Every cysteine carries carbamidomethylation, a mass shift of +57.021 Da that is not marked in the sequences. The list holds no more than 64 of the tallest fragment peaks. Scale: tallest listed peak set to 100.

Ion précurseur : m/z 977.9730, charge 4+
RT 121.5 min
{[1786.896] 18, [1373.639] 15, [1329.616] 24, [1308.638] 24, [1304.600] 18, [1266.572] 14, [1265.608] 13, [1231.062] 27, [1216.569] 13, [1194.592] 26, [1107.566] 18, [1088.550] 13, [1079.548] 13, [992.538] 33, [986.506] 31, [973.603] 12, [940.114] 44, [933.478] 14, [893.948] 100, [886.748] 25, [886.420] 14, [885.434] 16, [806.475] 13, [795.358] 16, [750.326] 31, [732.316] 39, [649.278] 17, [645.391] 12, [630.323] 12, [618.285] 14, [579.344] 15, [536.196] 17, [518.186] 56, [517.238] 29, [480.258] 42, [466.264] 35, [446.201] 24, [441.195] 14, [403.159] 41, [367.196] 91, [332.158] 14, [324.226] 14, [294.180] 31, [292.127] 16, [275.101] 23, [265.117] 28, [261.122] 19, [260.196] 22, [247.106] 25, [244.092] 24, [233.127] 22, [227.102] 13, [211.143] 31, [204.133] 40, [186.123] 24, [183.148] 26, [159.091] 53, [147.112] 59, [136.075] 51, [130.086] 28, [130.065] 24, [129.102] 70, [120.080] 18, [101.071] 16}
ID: EYQDLTPYANALEENWGKPPGNLNSDGENLLVYGK [almost certain, 99%]
Mods: none
Chemical formula: C174H258N44O59
Matched intensity: 69%
Measured neutral mass: 3907.863 Da
Residues the ladder does not order: E1-D4, P7-L12, E13-N15, G17-K18, P19-L23, G27-E28, N29-L30
Peak identities: y17^2 (893.95), y3 (367.20), y1-H2O (129.10), y1 (147.11), b4-H2O (518.19), W immonium (159.09), Y immonium (136.08), b3-H2O (403.16), y2 (204.13), b6-H2O (732.32), y4 (466.26), y9 (992.54), y19^2 (986.51), b6 (750.33), int. PYANA (517.24), y1-NH3 (130.09), a2 (265.12), y11 (1194.59), int. QD (244.09), int. PYAN (446.20), y12 (1308.64), y2-H2O (186.12), b2-H2O (275.10), int. PY-CO (233.13), int. PY (261.12), y17 (1786.90), y10 (1107.57), b4 (536.20), b5 (649.28), y17-NH3^2 (885.43), Q immonium (101.07), int. YQ (292.13), y5 (579.34), int. PYA (332.16), y23^2 (1265.61), y20^2 (1079.55), y7 (806.48), int. PYANAL (630.32)

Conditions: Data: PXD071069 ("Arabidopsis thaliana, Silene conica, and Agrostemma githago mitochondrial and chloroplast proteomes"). Sample details: organism: Arabidopsis thaliana; strain: Col-0; material: purified chloroplasts from rosette leaves; time: about 9 weeks after sowing; medium: potting mix, short day (10 h light); extract: PreOmics iST lysis, S-trap tryptic digest. Protease used: trypsin. Measured on Q Exactive HF (HCD).